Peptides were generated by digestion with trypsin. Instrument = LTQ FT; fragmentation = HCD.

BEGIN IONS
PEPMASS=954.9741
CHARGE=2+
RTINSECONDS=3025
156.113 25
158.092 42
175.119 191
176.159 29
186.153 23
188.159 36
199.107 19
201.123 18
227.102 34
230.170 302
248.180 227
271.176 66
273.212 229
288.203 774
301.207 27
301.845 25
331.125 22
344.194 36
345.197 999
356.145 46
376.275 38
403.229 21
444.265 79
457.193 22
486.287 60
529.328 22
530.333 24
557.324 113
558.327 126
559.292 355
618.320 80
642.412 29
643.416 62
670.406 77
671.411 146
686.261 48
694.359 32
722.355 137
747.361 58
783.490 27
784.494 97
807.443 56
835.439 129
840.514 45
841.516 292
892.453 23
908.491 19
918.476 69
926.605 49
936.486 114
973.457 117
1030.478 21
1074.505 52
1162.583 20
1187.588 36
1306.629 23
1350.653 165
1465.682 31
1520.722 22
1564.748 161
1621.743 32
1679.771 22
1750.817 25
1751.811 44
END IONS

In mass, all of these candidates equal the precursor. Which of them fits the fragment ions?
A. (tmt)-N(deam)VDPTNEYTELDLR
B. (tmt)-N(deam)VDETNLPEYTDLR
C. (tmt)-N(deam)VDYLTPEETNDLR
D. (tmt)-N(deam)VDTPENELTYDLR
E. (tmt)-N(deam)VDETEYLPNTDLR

(tmt)-N(deam)VDYLTPEETNDLR, choice C. Per candidate, the matched b and y ions number 10 for A, 10 for B, 19 for C, 10 for D and 11 for E.

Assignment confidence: 99%
Peaks accounted for: {"158.09": "y1-NH3", "175.12": "y1", "199.11": "int(TP)", "227.10": "int(PE)", "230.17": "tag ion", "271.18": "y2-NH3", "288.20": "y2", "331.13": "int(TND)", "345.20": "b1", "356.15": "int(PEE)", "403.23": "y3", "444.27": "b2", "457.19": "int(TPEE)", "559.29": "b3", "618.32": "y5", "686.26": "int(PEETND)", "694.36": "a4", "722.36": "b4", "747.36": "y6", "807.44": "a5", "835.44": "b5", "908.49": "a6", "918.48": "b6-H2O", "936.49": "b6", "973.46": "y8", "1074.51": "y9", "1162.58": "b8", "1187.59": "y10", "1350.65": "y11", "1465.68": "y12", "1564.75": "y13", "1621.74": "b12"}